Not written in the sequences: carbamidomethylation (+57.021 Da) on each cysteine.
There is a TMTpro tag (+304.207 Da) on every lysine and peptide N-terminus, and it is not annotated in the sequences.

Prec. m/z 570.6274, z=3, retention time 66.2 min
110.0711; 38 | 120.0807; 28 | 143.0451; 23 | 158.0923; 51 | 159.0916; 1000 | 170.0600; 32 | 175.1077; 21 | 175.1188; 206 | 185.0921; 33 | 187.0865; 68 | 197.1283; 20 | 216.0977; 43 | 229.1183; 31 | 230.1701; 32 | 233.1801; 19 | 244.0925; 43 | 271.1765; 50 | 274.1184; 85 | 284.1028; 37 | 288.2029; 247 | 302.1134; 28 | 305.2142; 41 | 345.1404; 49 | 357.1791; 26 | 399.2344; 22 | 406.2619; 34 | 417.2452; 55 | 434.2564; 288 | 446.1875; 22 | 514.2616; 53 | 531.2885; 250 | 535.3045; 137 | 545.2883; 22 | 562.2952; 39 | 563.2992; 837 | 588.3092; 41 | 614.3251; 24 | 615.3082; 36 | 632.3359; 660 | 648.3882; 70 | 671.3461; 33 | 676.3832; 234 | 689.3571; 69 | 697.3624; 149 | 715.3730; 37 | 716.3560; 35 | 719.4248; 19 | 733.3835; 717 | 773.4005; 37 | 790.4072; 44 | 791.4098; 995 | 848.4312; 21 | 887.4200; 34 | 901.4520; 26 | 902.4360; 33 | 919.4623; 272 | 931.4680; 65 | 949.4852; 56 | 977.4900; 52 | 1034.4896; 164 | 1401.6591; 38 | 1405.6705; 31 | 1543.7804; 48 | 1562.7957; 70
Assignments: y1 +R 175.1188, y2 +L 288.2029, y3 +E 417.2452, y4 +N 531.2885, y5 +T 632.3359, y6 +T 733.3835, y7 +W 919.4623, y8 +D 1034.4896, b1 +E 434.2564, b2 +E 563.2992, b3 +I 676.3832, b4 +D 791.4098, b5 +W 977.4900, y1-NH3 158.0923, y2-NH3 271.1765, y3-H2O 399.2344, y4-NH3 514.2616, y5-H2O 614.3251, y5-NH3 615.3082, y6-H2O 715.3730, y6-NH3 716.3560, y7-H2O 901.4520, y7-NH3 902.4360, b2-H2O 545.2883, b4-H2O 773.4005, a1 406.2619, a2 535.3045, a3 648.3882, internal TN 216.0977, internal ID 229.1183, internal NE 244.0925, internal DW-CO 274.1184, internal DW 302.1134, internal TNE 345.1404, internal NEL 357.1791, internal TTNE 446.1875, W immonium 159.0916, intact tag 305.2142
Top hit: EEIDWTTNELR [near certain, 99%]
Modifications: only the fixed ones
Chemical formula: C68[13C]7H117N17[15N]2O26
Share of listed intensity explained: 86%
Bonds covered: 10 of 10
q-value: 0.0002
Organism: Rattus norvegicus

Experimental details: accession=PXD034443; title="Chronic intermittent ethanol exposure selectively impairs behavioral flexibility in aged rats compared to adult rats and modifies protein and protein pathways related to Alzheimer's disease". Sample source (organism): Rattus norvegicus. Recorded for this sample: material: hippocampus; time: aged (70 weeks old at start); tmt mix: ethanol gavage and water gavage rats; fraction: 10. Enzymatic digestion was performed using trypsin. Data acquired on Q Exactive HF.